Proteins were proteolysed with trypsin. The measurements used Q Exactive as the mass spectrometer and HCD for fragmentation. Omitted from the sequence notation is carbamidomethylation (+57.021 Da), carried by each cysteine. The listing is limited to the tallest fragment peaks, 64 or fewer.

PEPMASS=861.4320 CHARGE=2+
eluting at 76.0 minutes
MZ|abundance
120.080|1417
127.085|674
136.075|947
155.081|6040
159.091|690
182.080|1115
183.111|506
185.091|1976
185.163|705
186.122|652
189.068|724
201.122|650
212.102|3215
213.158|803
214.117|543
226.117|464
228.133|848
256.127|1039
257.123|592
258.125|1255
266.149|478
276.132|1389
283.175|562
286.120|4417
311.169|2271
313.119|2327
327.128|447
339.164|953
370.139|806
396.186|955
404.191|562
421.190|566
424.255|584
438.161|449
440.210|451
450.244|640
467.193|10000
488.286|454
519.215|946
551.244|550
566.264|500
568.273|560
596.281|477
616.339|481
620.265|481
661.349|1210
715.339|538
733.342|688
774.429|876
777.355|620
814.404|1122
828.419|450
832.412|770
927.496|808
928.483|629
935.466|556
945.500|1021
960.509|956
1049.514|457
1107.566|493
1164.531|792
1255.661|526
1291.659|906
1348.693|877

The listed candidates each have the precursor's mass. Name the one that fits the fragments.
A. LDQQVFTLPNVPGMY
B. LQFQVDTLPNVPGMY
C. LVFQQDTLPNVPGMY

Choice C, LVFQQDTLPNVPGMY.

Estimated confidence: high, 99%
Annotation: y4+ (467.193), internal-PGM (286.120), y2+ (313.119), internal-PNV (311.169), immonium F (120.080), b7-H2O+ (814.404), y1+ (182.080), b8+ (945.500), immonium Y (136.075), internal-FQQD (519.215), b8-H2O+ (927.496), y3+ (370.139), b2+ (213.158), b7+ (832.412), a2+ (185.163), b8-NH3+ (928.483), y7+ (777.355), internal-LPNV (424.255), internal-FQQ (404.191), b11+ (1255.661), y5+ (566.264), b5+ (616.339), internal-PNVPGM (596.281), b4+ (488.286)